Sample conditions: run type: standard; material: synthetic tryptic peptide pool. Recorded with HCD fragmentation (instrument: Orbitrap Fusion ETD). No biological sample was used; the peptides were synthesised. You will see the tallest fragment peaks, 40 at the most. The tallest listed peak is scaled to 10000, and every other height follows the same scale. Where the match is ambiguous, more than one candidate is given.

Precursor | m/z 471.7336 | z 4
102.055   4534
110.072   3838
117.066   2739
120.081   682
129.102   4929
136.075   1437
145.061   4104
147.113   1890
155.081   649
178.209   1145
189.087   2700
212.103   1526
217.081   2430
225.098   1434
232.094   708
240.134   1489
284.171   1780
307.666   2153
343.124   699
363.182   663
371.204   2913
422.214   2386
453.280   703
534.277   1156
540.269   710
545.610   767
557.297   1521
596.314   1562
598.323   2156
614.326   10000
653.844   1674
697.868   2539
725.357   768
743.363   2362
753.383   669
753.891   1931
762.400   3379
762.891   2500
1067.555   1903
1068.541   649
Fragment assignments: 147.113 = y1+; 284.171 = y2+; 371.204 = y3+; 557.297 = y5+; 614.326 = y6+; 307.666 = y6++; 743.363 = y7+; 1067.555 = y10+; 534.277 = y10++; 598.323 = y11++; 697.868 = y13++; 762.400 = y14++; 145.061 = b2+; 232.094 = b3+; 129.102 = y1-H2O+; 540.269 = y5-NH3+; 596.314 = y6-H2O+; 725.357 = y7-H2O+; 363.182 = y7-H2O++; 653.844 = y12-NH3++; 753.383 = y14-H2O++; 753.891 = y14-NH3++; 343.124 = b4-H2O+; 117.066 = a2+; 189.087 = SE-CO internal; 212.103 = PN internal; 217.081 = SE internal; 225.098 = SH internal; 453.280 = KPNL internal; 102.055 = imm. E; 110.072 = imm. H; 762.891 = y14++ 13C; 1068.541 = y10+ 13C
Rank 1: SGSEEAQKPNLEGSVSHK
Confidence: very high
Explained intensity: 90%; Bonds covered: 12 of 17; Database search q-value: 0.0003; Observed mass: 1882.905 Da; Peptide ends: one end was not made by the enzyme; Stretches of unproven order: S1-G2, A6-Q7, P9-L11, S14-V15